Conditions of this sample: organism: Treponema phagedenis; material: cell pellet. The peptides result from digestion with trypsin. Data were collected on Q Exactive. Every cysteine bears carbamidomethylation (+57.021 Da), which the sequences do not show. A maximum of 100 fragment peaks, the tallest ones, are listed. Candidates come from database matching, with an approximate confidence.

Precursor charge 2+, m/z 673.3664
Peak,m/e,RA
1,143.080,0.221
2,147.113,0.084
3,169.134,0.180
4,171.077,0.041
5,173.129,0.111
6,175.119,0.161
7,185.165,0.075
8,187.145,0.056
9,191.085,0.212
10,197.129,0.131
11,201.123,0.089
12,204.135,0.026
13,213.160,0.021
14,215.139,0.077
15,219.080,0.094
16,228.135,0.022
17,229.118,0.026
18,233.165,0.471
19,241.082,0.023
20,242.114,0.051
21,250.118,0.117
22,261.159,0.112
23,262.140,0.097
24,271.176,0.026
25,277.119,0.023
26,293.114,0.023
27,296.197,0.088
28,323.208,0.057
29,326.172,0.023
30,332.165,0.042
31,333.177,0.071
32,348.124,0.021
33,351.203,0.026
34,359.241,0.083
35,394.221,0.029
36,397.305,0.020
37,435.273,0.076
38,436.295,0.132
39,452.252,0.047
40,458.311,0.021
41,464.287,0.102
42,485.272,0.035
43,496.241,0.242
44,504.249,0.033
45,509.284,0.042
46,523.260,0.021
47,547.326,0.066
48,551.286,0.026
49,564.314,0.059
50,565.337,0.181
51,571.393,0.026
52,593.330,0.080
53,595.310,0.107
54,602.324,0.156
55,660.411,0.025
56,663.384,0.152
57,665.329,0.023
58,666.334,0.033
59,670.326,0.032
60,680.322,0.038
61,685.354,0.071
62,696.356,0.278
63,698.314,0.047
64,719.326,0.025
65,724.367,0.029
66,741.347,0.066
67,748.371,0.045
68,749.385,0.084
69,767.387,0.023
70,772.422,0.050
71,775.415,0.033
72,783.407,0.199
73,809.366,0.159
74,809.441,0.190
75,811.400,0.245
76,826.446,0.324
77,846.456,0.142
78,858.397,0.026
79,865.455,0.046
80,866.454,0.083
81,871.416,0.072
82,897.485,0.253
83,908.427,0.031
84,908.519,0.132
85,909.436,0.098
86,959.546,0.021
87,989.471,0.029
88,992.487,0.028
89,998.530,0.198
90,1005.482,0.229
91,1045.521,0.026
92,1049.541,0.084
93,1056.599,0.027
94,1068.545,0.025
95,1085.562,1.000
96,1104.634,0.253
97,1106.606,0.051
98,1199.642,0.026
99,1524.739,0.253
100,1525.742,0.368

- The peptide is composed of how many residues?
  The peptide is 11 residues long.

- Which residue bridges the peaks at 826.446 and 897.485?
  The residue mass of alanine (A) is 71.037, which matches the gap of 71.039.

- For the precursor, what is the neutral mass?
  1344.718 Da, found by subtracting 1.00728 from the m/z and multiplying the difference by 2.

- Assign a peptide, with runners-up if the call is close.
  FISTAYVEFIR
Conf.: 0.90
Next best: n/a

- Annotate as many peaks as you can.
  175.119 (y1); 233.165 (a2); 261.159 (b2); 271.176 (y2-NH3); 435.273 (y3); 564.314 (y4); 663.384 (y5); 665.329 (b6-H2O); 826.446 (y6); 897.485 (y7); 998.530 (y8); 1068.545 (y9-NH3); 1085.562 (y9)
Further peaks fit a co-eluting peptide: KYELMTVFPVEEEQFK, charge 3, m/z 673.01; its peaks: 147.113 (y1); 551.286 (y4); 680.322 (y5); 809.366 (y6); 865.455 (b7); 1005.482 (y8)